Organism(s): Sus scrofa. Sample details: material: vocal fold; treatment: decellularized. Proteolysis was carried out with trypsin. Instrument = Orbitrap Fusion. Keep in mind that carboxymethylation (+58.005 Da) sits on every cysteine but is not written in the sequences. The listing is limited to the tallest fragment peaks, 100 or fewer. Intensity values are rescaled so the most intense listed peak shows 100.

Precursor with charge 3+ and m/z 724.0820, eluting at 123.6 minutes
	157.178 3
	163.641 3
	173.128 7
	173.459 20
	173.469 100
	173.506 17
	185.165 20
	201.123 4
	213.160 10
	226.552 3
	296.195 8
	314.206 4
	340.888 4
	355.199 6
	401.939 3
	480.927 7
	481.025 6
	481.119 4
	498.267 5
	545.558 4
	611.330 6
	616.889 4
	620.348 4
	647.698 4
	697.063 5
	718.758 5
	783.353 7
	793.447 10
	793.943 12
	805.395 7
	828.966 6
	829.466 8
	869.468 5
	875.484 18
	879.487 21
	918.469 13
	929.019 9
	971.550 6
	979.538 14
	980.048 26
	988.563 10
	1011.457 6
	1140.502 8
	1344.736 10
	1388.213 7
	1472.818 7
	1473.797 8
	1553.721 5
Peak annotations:
y8: 875.484
y9: 988.563
y12: 1344.736
y13: 1472.818
y14^2: 793.447
y15^2: 828.966
y16^2: 879.487
y17^2: 929.019
y18^2: 979.538
b2: 213.160
b3: 314.206
y9-NH3: 971.550
b3-H2O: 296.195
a2: 185.165
y14^2 iso1: 793.943
y15^2 iso1: 829.466
y18^2 iso1: 980.048
Assignment: VLTVTAIQENLISALEEAKK
Match probability: 90%
Other possibilities: none found
Formula: C96H168N24O32 | Theoretical neutral mass: 2169.2256 Da | Precursor error: -0.7 ppm | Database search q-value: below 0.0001 | Neutral mass: 2169.224 Da | Stretches of unproven order: V1-L2, E9-L11, S13-K20